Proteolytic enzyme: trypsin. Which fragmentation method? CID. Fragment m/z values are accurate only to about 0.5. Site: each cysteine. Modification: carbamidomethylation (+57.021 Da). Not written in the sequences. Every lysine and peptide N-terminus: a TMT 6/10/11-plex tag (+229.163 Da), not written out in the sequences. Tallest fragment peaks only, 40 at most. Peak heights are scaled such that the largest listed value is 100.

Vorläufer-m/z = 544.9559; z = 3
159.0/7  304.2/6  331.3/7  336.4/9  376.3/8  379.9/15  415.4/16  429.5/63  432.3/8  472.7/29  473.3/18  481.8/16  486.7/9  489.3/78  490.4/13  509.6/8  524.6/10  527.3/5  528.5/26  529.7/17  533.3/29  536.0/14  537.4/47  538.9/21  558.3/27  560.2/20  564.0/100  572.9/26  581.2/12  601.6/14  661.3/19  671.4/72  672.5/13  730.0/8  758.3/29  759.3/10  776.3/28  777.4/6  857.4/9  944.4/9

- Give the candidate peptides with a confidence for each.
  SLQLWDTAGQER
Certainty: 0.99

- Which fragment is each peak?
    304.2 y2 +ER
  432.3 y3 +Q
  489.3 y4 +G
  560.2 y5 +A
  661.3 y6 +T
  331.3 y6^2+
  776.3 y7 +D
  481.8 y8^2+ +W
  558.3 b3 +SLQ
  671.4 b4 +L
  857.4 b5 +W
  429.5 b5^2+
  486.7 b6^2+ +D
  537.4 b7^2+ +T
  572.9 b8^2+ +A
  601.6 b9^2+ +G
  730.0 b11^2+ +QE
  758.3 y7-H2O
  379.9 y7-H2O^2+
  472.7 y8-H2O^2+
  528.5 b7-H2O^2+
  564.0 b8-H2O^2+
  159.0 imm W
  490.4 y4 isotope
  672.5 b4 isotope
  759.3 y7-H2O isotope
  777.4 y7 isotope

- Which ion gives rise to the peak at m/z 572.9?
  m/z 572.9 is labelled b8^2+, which refers to the first 8 residues (SLQLWDTA), charge 2+.

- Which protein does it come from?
  Ras-related protein Rab-34 (RAB34, Q9BZG1), residues 102 to 113.

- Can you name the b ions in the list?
  b3, b4, b5, b6, b7, b8, b9 and b11.

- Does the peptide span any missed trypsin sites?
  No, none.